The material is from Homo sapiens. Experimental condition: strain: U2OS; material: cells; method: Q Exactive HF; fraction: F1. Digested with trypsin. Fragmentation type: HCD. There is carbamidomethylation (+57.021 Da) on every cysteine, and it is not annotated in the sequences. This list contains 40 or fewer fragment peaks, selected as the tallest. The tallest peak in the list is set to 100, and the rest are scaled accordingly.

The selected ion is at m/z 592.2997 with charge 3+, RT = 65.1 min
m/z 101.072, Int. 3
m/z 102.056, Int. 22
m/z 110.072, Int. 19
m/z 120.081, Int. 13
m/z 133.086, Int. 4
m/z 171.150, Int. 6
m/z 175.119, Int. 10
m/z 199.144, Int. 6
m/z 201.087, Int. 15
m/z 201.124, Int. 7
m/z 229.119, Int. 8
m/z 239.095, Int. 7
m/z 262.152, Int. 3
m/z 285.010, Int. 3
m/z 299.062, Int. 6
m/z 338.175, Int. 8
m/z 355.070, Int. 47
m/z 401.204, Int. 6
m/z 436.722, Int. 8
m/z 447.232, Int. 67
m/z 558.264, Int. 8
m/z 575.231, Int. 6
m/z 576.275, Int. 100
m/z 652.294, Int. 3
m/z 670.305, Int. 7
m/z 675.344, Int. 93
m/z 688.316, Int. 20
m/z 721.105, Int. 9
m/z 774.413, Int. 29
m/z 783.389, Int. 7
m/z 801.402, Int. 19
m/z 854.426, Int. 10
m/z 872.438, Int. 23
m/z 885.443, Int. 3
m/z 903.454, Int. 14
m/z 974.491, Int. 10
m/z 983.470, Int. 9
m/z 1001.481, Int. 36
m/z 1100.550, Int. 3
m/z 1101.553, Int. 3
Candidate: TSQEELLAEVVQ(deam)GQSR (firm)
Modified residues: deamidation on Q12 | Protein's organism: Homo sapiens | Order not fixed by the main ion series: T1-E5, G13-Q14
Peak annotations:
y1 +R: 175.119
y2 +S: 262.152
y4 +GQ: 447.232
y5 +Q(deam): 576.275
y6 +V: 675.344
y6 2+: 338.175
y7 +V: 774.413
y8 +E: 903.454
y9 +A: 974.491
b5: 575.231
b6 +L: 688.316
b7 +L: 801.402
b8 +A: 872.438
b9 +E: 1001.481
b10 +V: 1100.550
y5-H2O: 558.264
y8-H2O: 885.443
b6-H2O: 670.305
b7-H2O: 783.389
b8-H2O: 854.426
b9-H2O: 983.470
VV-CO internal: 171.150
VV internal: 199.144
AE internal: 201.087
EV-CO internal: 201.124
EV internal: 229.119
Imm-Q: 101.072
Imm-E: 102.056
b10 13C: 1101.553